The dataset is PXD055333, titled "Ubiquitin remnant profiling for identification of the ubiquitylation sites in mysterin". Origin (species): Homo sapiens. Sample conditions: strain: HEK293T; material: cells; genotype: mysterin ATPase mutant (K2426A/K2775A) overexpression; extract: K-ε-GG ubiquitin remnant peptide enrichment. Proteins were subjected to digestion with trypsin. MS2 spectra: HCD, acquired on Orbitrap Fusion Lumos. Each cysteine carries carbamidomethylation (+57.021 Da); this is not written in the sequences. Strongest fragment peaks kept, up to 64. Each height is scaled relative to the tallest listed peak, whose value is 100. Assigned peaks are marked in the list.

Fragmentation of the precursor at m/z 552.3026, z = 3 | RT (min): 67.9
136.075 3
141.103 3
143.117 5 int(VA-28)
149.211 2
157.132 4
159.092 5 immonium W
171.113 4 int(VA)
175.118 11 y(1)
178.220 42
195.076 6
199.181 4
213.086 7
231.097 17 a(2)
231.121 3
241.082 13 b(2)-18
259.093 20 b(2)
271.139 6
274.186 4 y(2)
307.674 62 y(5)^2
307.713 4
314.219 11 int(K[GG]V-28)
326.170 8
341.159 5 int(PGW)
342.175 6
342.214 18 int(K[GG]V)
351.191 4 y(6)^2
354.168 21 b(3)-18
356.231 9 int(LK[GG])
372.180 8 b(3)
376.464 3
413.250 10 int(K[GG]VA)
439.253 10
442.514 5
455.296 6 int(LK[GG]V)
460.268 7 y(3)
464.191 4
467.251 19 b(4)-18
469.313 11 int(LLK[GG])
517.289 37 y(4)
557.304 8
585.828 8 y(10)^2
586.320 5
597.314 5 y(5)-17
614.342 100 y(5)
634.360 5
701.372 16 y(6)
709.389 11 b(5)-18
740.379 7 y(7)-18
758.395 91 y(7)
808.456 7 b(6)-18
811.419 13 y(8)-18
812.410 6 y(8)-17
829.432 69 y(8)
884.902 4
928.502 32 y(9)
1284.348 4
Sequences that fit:
1. EELLK[GG]VAGSPGWVR (0.99)
Modified residues: a diglycine remnant of ubiquitin on K5 | Matched intensity: 82% | Bonds covered: 12 of 13 | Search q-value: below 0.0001 | From protein: Amino acid transporter heavy chain SLC3A2 (SLC3A2, P08195) | Precursor neutral mass: 1653.886 Da